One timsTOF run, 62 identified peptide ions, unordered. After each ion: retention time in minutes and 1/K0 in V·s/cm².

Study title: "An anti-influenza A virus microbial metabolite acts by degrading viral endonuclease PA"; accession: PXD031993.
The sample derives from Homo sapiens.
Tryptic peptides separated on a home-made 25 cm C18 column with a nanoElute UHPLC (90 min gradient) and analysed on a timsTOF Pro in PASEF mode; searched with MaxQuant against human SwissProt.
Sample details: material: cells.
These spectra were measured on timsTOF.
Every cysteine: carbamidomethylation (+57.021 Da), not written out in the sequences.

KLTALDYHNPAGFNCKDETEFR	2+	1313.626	38.3	1.318
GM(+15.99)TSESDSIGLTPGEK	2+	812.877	25.7	1.039
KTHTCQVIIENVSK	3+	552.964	16.8	0.804
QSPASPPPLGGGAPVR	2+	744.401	32.0	1.009
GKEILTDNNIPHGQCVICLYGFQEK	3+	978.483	58.6	1.084
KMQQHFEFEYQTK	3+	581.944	26.5	0.860
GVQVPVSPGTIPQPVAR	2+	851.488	52.7	1.113
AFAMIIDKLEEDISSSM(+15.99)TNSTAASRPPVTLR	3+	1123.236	79.6	1.200
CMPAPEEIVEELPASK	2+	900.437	66.3	1.114
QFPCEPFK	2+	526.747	40.2	0.857
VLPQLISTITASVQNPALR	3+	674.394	83.9	0.945
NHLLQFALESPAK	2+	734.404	50.3	1.044
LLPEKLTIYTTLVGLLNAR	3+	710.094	88.6	0.923
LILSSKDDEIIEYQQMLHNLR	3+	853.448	69.0	1.106
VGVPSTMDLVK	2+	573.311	47.7	0.893
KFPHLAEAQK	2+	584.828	13.4	0.913
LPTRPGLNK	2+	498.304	12.4	0.856
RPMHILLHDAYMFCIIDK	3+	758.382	60.5	0.951
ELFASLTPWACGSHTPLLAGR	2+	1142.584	77.9	1.280
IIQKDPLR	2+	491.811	13.6	0.872
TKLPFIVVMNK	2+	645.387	57.4	0.952
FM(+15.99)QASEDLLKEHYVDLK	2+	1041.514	45.9	1.229
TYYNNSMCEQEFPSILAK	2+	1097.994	62.6	1.232
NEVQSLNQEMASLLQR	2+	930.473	76.1	1.121
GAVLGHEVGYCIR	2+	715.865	34.1	1.031
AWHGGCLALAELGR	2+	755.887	50.1	1.041
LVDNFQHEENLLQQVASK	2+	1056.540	58.9	1.232
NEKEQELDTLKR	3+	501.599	11.3	0.795
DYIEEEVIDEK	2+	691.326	44.4	0.980
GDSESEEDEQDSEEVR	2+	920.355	9.4	1.072
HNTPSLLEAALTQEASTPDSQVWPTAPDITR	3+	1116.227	78.5	1.094
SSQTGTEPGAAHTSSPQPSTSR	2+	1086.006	7.8	1.180
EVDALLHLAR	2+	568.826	46.3	0.942
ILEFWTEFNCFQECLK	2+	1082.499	87.6	1.203
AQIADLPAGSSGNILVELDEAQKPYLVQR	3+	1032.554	77.7	1.124
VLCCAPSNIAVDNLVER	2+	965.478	56.2	1.142
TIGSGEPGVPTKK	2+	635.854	12.3	0.954
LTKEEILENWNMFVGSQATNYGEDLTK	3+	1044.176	79.8	1.082
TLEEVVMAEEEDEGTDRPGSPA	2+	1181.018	55.4	1.250
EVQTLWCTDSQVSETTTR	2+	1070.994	46.4	1.208
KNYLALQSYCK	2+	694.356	31.1	0.987
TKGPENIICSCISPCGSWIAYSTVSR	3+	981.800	67.9	1.042
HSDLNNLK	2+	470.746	13.1	0.850
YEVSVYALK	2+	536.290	44.6	0.885
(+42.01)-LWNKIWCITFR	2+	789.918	86.8	1.097
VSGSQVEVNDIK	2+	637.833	21.7	0.942
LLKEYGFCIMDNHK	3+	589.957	43.1	0.882
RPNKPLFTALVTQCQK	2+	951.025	36.8	1.166
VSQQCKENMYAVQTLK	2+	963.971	26.7	1.173
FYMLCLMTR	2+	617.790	72.9	0.957
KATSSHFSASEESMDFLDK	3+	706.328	38.5	0.899
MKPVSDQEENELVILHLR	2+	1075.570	53.6	1.254
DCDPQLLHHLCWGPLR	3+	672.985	61.0	0.867
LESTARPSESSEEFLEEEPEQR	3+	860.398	35.5	0.968
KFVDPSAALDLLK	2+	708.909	69.3	0.999
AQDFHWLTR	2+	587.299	40.3	0.934
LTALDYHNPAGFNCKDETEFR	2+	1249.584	43.5	1.298
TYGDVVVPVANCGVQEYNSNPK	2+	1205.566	49.7	1.260
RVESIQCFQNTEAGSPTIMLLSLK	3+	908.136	75.0	1.009
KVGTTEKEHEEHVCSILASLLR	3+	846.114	54.3	0.992
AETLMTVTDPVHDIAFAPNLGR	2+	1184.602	74.7	1.310
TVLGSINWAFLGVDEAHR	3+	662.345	80.0	0.930